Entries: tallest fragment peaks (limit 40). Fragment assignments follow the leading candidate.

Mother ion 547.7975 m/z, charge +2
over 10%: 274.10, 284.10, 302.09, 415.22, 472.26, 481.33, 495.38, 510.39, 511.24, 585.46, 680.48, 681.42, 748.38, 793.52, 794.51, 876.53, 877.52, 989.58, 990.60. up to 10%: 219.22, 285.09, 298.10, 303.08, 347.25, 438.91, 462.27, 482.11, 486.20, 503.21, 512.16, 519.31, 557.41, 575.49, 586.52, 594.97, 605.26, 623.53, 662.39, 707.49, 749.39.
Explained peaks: y6 = 680.48; b2 = 302.09; y7 = 793.52; y4 = 510.39; b7 = 876.53; b8 = 989.58; y6 M+1 = 681.42; b3 = 415.22; a2 = 274.10; b2-H2O = 284.10; b5 = 585.46; b8 2+ = 495.38; b6 = 748.38; b8 M+1 = 990.60; y7 M+1 = 794.51; b7 M+1 = 877.52; y4 M+1 = 511.24; y8-H2O 2+ = 481.33; b4 = 472.26; y6-H2O = 662.39; y5 = 623.53; y2 = 219.22; b6 M+1 = 749.39; y3 = 347.25; b7 2+ = 438.91; b5 M+1 = 586.52; a5 = 557.41
Interpretation: DWIGLYKLS
Match probability: 99%
Alternatives: none
Molecular formula: C53H79N11O14 | Bond coverage: 7 of 8 | Protein: Phosphatidylethanolamine N-methyltransferase (cho2, O74787) | Residues: 722-730 | Species: Schizosaccharomyces pombe | Neutral mass: 1093.580 Da

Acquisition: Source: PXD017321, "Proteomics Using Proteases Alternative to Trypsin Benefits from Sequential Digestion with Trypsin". Source species: Schizosaccharomyces pombe OY26. Conditions of this sample: strain: oy26; material: whole cell lysate; extract: in-gel digest with AspN. For digestion, Asp-N was used. The measurements used LTQ Orbitrap Elite as the mass spectrometer and CID for fragmentation. Low-resolution MS/MS; allow 0.5 m/z on fragment masses.